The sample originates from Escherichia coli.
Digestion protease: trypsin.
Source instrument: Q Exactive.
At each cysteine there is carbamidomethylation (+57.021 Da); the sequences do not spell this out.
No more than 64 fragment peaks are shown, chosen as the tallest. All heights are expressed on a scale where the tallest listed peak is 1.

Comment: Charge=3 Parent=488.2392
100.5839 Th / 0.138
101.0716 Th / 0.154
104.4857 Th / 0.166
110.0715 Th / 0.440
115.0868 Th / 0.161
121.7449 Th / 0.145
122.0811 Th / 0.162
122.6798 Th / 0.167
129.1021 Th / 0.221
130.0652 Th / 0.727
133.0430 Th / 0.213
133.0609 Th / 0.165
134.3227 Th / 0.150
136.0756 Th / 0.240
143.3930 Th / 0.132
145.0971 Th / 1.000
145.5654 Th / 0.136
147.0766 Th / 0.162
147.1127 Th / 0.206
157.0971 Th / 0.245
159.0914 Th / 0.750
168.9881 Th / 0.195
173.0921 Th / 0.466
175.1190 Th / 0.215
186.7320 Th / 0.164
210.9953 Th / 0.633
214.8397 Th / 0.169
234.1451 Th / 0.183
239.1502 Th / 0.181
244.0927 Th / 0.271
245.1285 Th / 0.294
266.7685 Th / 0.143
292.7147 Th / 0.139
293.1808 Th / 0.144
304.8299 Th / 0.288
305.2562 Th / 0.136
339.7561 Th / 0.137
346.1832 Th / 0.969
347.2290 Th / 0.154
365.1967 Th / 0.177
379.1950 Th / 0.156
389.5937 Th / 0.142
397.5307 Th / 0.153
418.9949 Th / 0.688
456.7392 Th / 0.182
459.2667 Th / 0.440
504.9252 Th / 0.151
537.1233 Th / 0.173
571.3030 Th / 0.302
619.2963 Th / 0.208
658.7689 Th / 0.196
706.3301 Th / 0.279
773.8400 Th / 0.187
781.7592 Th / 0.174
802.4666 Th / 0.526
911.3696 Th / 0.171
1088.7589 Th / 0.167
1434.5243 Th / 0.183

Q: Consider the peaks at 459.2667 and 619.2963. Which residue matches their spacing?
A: They sit 160.0296 apart, and that matches cysteine (C) with carbamidomethylation (residue mass 160.0306).

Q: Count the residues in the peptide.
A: Residues: 13.

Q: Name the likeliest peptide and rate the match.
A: VRPM(+15.99)AWSCLGGGR
Estimated confidence: 99%

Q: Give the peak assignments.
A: Imm-C(cam) (133.0430), Imm-W (159.0914), y1 (175.1190), b2-17 (239.1502), y4 (346.1832), b6^2 (379.1950), y5 (459.2667), b5 (571.3030), y6 (619.2963), y7 (706.3301)

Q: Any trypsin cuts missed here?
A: Zero.

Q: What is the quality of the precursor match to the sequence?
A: A theoretical m/z of 488.2396 puts the error at -0.8 ppm.

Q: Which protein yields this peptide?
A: Oxidoreductase YdhF (ydhF, P76187), residues 204 to 216.

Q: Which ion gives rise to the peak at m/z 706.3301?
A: mz=706.3301; ion=y7; description=the last 7 residues (SCLGGGR), charge 1+